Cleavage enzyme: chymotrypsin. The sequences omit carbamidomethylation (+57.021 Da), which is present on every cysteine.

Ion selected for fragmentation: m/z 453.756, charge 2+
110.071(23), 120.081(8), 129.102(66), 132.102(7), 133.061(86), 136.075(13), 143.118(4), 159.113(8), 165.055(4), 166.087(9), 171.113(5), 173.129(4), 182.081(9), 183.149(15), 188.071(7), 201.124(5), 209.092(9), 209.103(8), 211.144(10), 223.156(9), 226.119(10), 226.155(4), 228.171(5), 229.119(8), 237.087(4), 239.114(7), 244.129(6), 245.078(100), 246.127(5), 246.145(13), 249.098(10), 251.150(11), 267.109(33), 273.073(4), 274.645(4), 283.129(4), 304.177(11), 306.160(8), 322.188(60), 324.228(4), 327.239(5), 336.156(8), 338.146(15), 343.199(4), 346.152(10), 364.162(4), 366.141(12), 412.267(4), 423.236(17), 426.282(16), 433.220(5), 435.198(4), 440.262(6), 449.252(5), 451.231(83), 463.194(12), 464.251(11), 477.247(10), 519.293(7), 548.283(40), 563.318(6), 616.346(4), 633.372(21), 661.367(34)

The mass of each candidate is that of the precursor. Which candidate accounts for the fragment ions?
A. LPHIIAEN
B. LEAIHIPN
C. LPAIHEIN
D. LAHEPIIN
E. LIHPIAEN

D, peptide LAHEPIIN. Matching b and y ions: 2 for A, 2 for B, 4 for C, 8 for D and 1 for E.

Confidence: 99%
Peaks accounted for:
- y1, 133.061
- y2, 246.145
- b3, 322.188
- b4, 451.231
- b4²⁺, 226.119
- b5, 548.283
- b5²⁺, 274.645
- b6, 661.367
- y2-NH3, 229.119
- b3-H2O, 304.177
- b4-H2O, 433.220
- a4, 423.236
- a6, 633.372
- int PII, 324.228
- int AHE, 338.146
- int HEP-H2O, 346.152
- int HEP, 364.162
- int AHEP, 435.198
- int HEPI, 477.247
- imm. H, 110.071